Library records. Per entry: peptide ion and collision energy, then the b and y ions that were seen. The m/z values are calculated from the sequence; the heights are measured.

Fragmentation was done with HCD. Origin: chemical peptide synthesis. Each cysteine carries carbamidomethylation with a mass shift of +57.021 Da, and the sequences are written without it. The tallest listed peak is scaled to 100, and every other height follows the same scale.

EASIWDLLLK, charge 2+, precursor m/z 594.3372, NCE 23
147.1128	8	y1
201.0870	10	b2
260.1969	8	y2
288.1190	6	b3
373.2809	5	y3
394.2393	2	y6 2+
401.2031	2	b4
450.7813	7	y7 2+
486.3650	5	y4
494.2973	3	y8 2+
601.3920	26	y5
787.4713	100	y6
900.5553	10	y7
987.5873	25	y8
1058.6245	1	y9

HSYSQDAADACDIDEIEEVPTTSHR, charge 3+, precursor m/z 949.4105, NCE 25
175.1190	3	y1
225.0982	8	b2
312.1779	2	y2
349.6826	12	y6 2+
388.1616	3	b3
399.2099	9	y3
475.1936	1	b4
488.1938	3	b9 2+
500.2576	3	y4
523.7123	4	b10 2+
528.2595	5	y9 2+
584.8015	4	y10 2+
601.3052	2	y5
603.2521	4	b5
649.3228	4	y11 2+
661.2411	6	b12 2+
698.3580	100	y6
706.8362	4	y12 2+
717.7831	7	b13 2+
718.2791	10	b6
763.3783	2	y13 2+
775.2966	6	b14 2+
789.3162	9	b7
797.4265	18	y7
820.8917	1	y14 2+
839.8179	19	b15 2+
860.3533	15	b8
896.3600	11	b16 2+
926.4690	20	y8
936.4257	5	y16 2+
960.8812	8	b17 2+
975.3802	13	b9
993.9391	3	y17 2+
1025.4026	11	b18 2+
1046.4174	12	b10
1055.5116	33	y9
1064.9762	5	y19 2+
1074.9368	5	b19 2+
1168.5957	9	y10
1206.4480	7	b11
1230.0350	3	y22 2+
1297.6383	4	y11
1311.5667	9	y23 2+
1321.4750	14	b12
1355.0826	4	y24 2+
1412.6652	10	y12
1434.5591	10	b13
1549.5859	6	b14
1678.6285	10	b15
1791.7126	4	b16

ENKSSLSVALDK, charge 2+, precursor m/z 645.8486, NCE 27
147.1128	26	y1
244.0928	13	b2
262.1397	35	y2
372.1878	9	b3
375.2238	17	y3
446.2609	26	y4
459.2198	13	b4
524.3058	43	y10 2+
545.3293	9	y5
581.3273	43	y11 2+
632.3614	30	y6
659.3359	4	b6
745.4454	17	y7
832.4775	39	y8
916.4734	4	b9
919.5095	100	y9
1029.5575	4	b10
1047.6045	17	y10
1144.5845	9	b11